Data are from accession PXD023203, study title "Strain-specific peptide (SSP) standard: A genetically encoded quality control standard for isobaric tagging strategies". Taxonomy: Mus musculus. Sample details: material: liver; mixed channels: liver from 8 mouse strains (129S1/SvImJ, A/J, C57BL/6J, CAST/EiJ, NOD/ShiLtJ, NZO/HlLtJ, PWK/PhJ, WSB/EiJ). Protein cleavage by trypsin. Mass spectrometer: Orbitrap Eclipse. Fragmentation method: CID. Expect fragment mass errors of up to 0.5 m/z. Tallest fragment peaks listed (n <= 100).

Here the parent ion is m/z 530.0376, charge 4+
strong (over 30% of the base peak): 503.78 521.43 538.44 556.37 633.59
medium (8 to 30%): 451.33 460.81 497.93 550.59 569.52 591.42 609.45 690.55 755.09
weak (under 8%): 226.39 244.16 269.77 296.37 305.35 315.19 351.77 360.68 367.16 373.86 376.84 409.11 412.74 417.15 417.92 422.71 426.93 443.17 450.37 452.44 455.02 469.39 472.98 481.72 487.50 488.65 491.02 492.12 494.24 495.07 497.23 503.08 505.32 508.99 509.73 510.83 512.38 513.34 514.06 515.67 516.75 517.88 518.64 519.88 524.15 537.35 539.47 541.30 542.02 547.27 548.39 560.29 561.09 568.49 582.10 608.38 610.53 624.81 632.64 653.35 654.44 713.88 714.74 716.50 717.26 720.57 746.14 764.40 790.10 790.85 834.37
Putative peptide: [TMTpro]-AHYGGFTVQNEASK[TMTpro] 99%
Mods: a TMTpro tag on the N-terminus and a TMTpro tag on K14
Formula: C82[13C]14H147N21[15N]4O28
Mass error: +0.7 ppm
Explained intensity: 45%
Bond coverage: 7 of 13
Protein: Fibrinogen beta chain (Fgb, Q8K0E8)
Position in protein: 344-357
Observed mass: 2116.121 Da
Fragment matches:
- 451.33: y1+
- 538.44: y2+
- 609.45: y3+
- 519.88: b7++
- 569.52: b8++
- 633.59: b9++
- 690.55: b10++
- 755.09: b11++
- 521.43: y2-NH3+
- 452.44: y1+ iso1
- 539.47: y2+ iso1
- 610.53: y3+ iso1